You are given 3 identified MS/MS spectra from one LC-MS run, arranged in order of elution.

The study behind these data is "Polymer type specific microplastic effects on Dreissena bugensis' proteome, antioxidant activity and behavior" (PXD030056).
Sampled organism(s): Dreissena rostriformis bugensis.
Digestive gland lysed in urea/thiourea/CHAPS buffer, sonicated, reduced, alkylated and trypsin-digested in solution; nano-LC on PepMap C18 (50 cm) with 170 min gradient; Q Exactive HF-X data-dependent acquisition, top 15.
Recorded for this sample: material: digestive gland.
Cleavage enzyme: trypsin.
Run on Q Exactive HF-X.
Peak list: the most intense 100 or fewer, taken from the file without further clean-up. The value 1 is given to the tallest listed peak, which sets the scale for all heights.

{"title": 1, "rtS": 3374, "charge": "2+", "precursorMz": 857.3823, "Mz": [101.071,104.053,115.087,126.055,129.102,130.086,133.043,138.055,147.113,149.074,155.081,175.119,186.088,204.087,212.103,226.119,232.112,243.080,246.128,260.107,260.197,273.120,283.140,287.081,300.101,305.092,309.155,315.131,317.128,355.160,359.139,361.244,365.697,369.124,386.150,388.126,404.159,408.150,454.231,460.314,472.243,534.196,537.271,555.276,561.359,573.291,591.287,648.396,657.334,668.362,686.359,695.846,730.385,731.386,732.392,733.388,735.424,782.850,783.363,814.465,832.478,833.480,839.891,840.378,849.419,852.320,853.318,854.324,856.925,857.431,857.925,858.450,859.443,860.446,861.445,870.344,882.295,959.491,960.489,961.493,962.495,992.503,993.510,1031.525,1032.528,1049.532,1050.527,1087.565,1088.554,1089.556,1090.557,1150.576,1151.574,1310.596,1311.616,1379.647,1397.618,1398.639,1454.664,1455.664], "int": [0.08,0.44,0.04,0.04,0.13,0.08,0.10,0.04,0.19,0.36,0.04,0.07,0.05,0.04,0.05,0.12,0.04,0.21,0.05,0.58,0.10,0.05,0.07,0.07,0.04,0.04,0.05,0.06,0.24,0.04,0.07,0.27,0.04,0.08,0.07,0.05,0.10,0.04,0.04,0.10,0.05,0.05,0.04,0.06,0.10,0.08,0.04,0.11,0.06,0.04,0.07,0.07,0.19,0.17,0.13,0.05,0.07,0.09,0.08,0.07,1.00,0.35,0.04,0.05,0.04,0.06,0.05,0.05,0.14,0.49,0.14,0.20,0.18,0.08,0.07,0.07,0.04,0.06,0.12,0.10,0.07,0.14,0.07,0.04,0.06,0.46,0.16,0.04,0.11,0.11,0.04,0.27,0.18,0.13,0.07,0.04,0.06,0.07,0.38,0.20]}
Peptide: MQGSC(+57.02)TGC(+57.02)PSSTVTLK
Estimated probability: 0.99
Alternatives: none close
Peak identities: 147.113 (y1 +K), 260.197 (y2 +L), 361.244 (y3 +T), 460.314 (y4 +V), 561.359 (y5 +T), 648.396 (y6 +S), 735.424 (y7 +S), 832.478 (y8 +P), 992.503 (y9 +C(+57.02)), 1049.532 (y10 +G), 1150.576 (y11 +T), 1310.596 (y12 +C(+57.02)), 1454.664 (y14 +GS), 260.107 (b2 +MQ), 317.128 (b3 +G), 404.159 (b4 +S), 882.295 (b8), 129.102 (y1-H2O), 130.086 (y1-NH3), 814.465 (y8-H2O), 1031.525 (y10-H2O), 1379.647 (y13-H2O), 782.850 (y15-H2O++), 243.080 (b2-NH3), 300.101 (b3-NH3), 386.150 (b4-H2O), 232.112 (a2), 186.088 (int(QG)), 273.120 (int(QGS)), 287.081 (int(GSC(+57.02)-H2O)), 305.092 (int(GSC(+57.02))), 472.243 (int(PSSTV)), 573.291 (int(PSSTVT)), 101.071 (immonium Q), 104.053 (immonium M), 133.043 (immonium C(cam)), 833.480 (y8 13C), 993.510 (y9 13C), 1050.527 (y10 13C), 1151.574 (y11 13C), 1455.664 (y14 13C)

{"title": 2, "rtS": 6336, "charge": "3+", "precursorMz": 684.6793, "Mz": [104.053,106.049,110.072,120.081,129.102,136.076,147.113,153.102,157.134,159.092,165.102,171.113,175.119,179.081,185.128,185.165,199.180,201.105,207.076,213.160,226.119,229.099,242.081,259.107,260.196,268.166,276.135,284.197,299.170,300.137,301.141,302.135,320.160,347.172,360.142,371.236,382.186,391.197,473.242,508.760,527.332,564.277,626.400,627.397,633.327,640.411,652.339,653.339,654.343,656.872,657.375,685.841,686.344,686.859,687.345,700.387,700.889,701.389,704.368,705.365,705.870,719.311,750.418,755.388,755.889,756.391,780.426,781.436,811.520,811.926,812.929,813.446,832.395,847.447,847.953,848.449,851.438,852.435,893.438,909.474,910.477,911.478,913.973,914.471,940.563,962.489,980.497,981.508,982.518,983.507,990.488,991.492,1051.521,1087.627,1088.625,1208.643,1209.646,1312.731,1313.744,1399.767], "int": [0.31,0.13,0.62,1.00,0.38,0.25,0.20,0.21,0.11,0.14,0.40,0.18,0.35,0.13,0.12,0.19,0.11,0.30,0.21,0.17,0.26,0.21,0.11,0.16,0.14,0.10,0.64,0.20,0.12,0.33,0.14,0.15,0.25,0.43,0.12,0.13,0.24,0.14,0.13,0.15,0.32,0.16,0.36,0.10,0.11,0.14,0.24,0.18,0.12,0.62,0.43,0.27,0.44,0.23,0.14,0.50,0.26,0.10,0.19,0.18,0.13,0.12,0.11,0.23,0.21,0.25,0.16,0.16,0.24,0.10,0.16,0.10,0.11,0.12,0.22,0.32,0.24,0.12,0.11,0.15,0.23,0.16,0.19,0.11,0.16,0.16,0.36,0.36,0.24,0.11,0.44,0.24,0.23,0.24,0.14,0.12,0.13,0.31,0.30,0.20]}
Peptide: MPMAITAENLAEKYNISR
Estimated probability: 0.90
Alternatives: none close
Peak identities: 175.119 (y1 +R), 652.339 (y5), 780.426 (y6 +K), 909.474 (y7 +E), 980.497 (y8 +A), 704.368 (y12++), 229.099 (b2 +MP), 360.142 (b3 +M), 962.489 (y8-H2O), 201.105 (a2), 104.053 (immonium M), 136.076 (immonium Y), 653.339 (y5 13C), 654.343 (y5 13C2), 781.436 (y6 13C), 981.508 (y8 13C), 982.518 (y8 13C2)

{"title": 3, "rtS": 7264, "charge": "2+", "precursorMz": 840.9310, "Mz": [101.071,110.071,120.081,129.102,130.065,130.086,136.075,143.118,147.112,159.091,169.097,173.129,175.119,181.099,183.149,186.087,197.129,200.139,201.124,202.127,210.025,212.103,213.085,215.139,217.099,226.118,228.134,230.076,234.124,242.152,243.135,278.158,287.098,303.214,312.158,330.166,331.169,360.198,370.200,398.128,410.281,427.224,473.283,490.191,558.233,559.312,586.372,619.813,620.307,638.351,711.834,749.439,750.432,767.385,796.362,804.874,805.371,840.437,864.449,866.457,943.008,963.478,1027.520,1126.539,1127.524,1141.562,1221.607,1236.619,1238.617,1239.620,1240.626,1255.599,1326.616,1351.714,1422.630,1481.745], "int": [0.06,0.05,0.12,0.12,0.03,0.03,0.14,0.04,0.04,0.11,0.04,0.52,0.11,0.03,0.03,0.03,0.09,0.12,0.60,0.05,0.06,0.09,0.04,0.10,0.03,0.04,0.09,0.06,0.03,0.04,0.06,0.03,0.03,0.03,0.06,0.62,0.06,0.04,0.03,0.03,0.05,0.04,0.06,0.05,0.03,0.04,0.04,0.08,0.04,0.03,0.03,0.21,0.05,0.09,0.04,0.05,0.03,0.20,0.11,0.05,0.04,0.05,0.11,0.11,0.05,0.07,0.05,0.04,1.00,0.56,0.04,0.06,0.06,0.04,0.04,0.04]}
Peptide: TVEIPNYDYILNAR
Estimated probability: 0.99
Alternatives: none close
Peak identities: 175.119 (y1 +R), 360.198 (y3 +NA), 473.283 (y4 +L), 586.372 (y5 +I), 749.439 (y6 +Y), 864.449 (y7 +D), 1027.520 (y8 +Y), 1141.562 (y9 +N), 1238.617 (y10 +P), 619.813 (y10++), 1351.714 (y11 +I), 201.124 (b2 +TV), 330.166 (b3 +E), 312.158 (b3-H2O), 173.129 (a2), 186.087 (int(NA)), 200.139 (int(LN-CO)), 212.103 (int(PN)), 215.139 (int(EI-CO)), 228.134 (int(LN)), 243.135 (int(EI)), 490.191 (int(PNYD)), 136.075 (immonium Y), 202.127 (b2 13C), 331.169 (b3 13C), 1239.620 (y10 13C), 1240.626 (y10 13C2)